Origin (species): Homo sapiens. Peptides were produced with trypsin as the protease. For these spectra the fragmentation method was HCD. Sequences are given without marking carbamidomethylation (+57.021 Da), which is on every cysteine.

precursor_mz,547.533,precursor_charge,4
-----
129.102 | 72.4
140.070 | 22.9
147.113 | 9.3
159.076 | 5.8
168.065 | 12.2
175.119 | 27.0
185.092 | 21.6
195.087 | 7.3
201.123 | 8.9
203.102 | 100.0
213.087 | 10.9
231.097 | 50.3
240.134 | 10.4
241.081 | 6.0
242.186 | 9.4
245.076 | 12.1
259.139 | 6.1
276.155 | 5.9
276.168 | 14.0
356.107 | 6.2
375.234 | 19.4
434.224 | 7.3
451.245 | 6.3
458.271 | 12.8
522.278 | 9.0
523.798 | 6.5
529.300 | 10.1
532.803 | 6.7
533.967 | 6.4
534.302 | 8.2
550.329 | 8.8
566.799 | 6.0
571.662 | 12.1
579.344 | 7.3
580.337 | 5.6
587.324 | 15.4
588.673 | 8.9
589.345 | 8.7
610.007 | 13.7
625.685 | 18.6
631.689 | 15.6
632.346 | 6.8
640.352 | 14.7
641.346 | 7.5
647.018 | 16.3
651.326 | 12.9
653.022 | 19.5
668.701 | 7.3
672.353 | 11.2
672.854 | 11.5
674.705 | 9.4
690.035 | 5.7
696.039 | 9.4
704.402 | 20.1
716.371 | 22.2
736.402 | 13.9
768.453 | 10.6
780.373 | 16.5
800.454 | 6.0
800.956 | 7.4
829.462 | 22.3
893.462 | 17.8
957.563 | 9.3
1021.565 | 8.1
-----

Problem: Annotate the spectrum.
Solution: 203.102 is a2+, 231.097 is b2+, 175.119 is y1+, 716.371 is y6-CH4SO+, 704.402 is b12++, 653.022 is y16+++, 375.234 is y3+, 893.462 is y7+, 780.373 is y6+, 587.324 is y5-CH4SO+, 640.352 is y11-CH4SO++, 276.168 is y2+, 736.402 is y12++, 610.007 is y15+++, 651.326 is y5+, 571.662 is y14+++, 672.854 is y11++ 13C, 672.353 is y11++, 213.087 is b2-H2O+, 696.039 is y17+++, 522.278 is y4+, 534.302 is y13+++ 13C, 1021.565 is y8+, 800.956 is y13++ 13C, 533.967 is y13+++, 451.245 is b8++, 259.139 is y2-NH3+, 800.454 is y13++, 566.799 is y9-NH3++

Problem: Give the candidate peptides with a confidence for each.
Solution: TEEDLKKGHQKLEEM(ox)VTR
ID confidence: 0.99

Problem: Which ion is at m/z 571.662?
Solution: m/z 571.662 = y14+++; the last 14 residues (LKKGHQKLEEMVTR), charge 3+.

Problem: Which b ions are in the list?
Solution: b2, b8 and b12.